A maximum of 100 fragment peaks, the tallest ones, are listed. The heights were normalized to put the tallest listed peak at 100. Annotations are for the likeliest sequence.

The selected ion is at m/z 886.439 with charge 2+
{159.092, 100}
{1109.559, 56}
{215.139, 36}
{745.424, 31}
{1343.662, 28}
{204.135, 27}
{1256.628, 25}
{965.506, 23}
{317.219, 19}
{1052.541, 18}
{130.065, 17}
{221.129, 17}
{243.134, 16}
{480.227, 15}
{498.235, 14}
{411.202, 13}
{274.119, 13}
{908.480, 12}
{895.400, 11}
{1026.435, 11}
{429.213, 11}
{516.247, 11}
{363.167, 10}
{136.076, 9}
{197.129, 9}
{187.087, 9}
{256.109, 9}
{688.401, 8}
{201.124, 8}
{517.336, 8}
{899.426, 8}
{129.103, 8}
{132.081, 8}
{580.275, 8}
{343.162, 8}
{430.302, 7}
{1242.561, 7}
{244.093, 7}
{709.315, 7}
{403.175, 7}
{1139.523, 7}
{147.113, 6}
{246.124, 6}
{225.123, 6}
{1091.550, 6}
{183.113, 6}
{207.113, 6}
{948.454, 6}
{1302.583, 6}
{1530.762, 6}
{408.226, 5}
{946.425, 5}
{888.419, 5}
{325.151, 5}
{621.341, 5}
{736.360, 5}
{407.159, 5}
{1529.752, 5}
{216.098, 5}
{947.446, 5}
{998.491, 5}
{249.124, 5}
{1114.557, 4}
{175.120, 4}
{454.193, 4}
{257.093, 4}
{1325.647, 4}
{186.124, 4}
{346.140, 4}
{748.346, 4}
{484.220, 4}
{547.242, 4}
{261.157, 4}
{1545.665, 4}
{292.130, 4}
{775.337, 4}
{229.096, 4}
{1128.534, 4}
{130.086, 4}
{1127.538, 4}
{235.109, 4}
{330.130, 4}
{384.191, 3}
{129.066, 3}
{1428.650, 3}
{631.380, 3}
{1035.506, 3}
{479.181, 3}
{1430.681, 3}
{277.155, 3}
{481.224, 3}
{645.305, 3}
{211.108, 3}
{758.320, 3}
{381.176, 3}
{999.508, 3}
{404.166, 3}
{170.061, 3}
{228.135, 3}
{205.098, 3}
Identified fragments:
m/z 159.092: immonium W
m/z 1109.559: y12
m/z 215.139: a2
m/z 745.424: y8
m/z 1343.662: y14
m/z 204.135: y2
m/z 1256.628: y13
m/z 965.506: y10
m/z 317.219: y3
m/z 1052.541: y11
m/z 243.134: b2
m/z 498.235: b4-H2O
m/z 411.202: b3-H2O
m/z 274.119: int. WS
m/z 908.480: y9
m/z 429.213: b3
m/z 516.247: b4
m/z 136.076: immonium Y
m/z 256.109: int. WS-H2O
m/z 688.401: y7
m/z 201.124: int. SL
m/z 517.336: y5
m/z 129.103: y1-H2O
m/z 430.302: y4
m/z 147.113: y1
m/z 246.124: int. WS-CO
m/z 225.123: b2-H2O
m/z 1091.550: y12-H2O
m/z 183.113: int. SL-H2O
m/z 207.113: int. SF-CO
m/z 1530.762: y15 isotope
m/z 1529.752: y15
m/z 1325.647: y14-H2O
m/z 186.124: y2-H2O
m/z 292.130: int. SFG
m/z 229.096: int. GGN
m/z 130.086: y1-NH3
m/z 235.109: int. SF
m/z 631.380: y6
m/z 1035.506: y11-NH3
m/z 645.305: b5-H2O
m/z 205.098: int. FG
Putative IDs:
1. EIWSFGSGYGGNSLLGK - 50%
2. EIWSFGSGYGGNSILGK - 50%
Probable co-eluting peptide: EVNEYLMWEGDFGGK (2+), giving y3 261.157, b3 343.162, y4 408.226, y6 580.275, y7 709.315, y8 895.400, y9 1026.435, y10 1139.523, y11 1302.583, y13 1545.665

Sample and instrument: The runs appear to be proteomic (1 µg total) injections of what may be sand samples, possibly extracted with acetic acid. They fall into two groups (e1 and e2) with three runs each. Proteolytic enzyme: trypsin. Ion dissociation was performed by HCD.